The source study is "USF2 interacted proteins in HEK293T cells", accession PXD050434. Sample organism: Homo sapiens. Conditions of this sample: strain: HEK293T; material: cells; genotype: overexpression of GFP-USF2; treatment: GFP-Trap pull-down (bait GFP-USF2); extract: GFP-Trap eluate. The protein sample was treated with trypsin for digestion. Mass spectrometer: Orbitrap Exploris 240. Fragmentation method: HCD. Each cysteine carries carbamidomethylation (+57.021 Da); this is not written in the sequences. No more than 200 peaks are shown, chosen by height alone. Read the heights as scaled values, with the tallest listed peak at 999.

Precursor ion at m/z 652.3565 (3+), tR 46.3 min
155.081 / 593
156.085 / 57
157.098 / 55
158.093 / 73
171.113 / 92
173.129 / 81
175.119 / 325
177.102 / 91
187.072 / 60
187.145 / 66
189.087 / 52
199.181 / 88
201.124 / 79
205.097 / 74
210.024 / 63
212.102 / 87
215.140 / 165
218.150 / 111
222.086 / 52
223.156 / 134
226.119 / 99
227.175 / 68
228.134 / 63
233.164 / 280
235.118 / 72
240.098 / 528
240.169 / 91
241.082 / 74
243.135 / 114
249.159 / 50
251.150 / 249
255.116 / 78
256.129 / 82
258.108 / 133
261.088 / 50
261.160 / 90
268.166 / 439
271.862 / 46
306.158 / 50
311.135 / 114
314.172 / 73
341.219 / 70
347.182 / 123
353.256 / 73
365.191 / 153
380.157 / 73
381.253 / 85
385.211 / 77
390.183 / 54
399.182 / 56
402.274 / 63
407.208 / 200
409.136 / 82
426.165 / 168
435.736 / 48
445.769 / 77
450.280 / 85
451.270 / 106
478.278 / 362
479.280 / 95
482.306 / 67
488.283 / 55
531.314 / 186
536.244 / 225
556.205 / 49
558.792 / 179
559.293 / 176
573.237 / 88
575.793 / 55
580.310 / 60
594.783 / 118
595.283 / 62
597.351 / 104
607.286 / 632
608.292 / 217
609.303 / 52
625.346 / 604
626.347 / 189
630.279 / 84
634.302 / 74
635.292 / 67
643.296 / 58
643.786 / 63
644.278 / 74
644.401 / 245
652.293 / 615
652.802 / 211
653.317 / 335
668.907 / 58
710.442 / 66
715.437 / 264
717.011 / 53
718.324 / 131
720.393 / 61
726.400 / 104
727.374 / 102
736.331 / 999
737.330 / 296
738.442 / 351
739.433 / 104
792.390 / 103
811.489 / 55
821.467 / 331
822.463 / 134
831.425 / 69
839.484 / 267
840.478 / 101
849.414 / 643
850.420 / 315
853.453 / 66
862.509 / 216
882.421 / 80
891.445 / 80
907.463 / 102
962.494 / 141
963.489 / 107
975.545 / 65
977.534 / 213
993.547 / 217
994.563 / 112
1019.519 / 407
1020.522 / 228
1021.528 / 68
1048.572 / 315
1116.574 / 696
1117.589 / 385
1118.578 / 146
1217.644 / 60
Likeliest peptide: HLNLFLTPGLLEAETMR, confident, 99%
Elemental formula: C88H143N23O25S; Share of listed intensity explained: 59%; Bond coverage: 15 of 16; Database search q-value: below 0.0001; Observed mass: 1954.048 Da
Annotated peaks:
155.08 → PG internal
156.09 → PG internal iso1
158.09 → y1-NH3
171.11 → GL internal
175.12 → y1
187.15 → LT-CO internal
199.18 → LL-CO internal
215.14 → LT internal
223.16 → a2
227.18 → LL internal
228.13 → LN internal
233.16 → LF-CO internal
243.14 → LE internal
251.15 → b2
256.13 → TPG internal
261.16 → LF internal
268.17 → PGL internal
306.16 → y2
314.17 → LEA internal
341.22 → LNL internal
347.18 → b3-H2O
365.19 → b3
381.25 → PGLL internal
390.18 → y3-NH3
407.21 → y3
450.28 → a4
478.28 → b4
479.28 → b4 iso1
488.28 → b9-H2O++
536.24 → y4
558.79 → y10++
559.29 → y10++ iso1
597.35 → a5
607.29 → y5
608.29 → y5 iso1
625.35 → b5
626.35 → b5 iso1
718.32 → y6-H2O
736.33 → y6
737.33 → y6 iso1
738.44 → b6
811.49 → a7
821.47 → b7-H2O
822.46 → b7-H2O iso1
839.48 → b7
849.41 → y7
850.42 → y7 iso1
962.49 → y8
963.49 → y8 iso1
975.55 → b9-H2O
993.55 → b9
1019.52 → y9
1020.52 → y9 iso1
1021.53 → y9 iso2
1116.57 → y10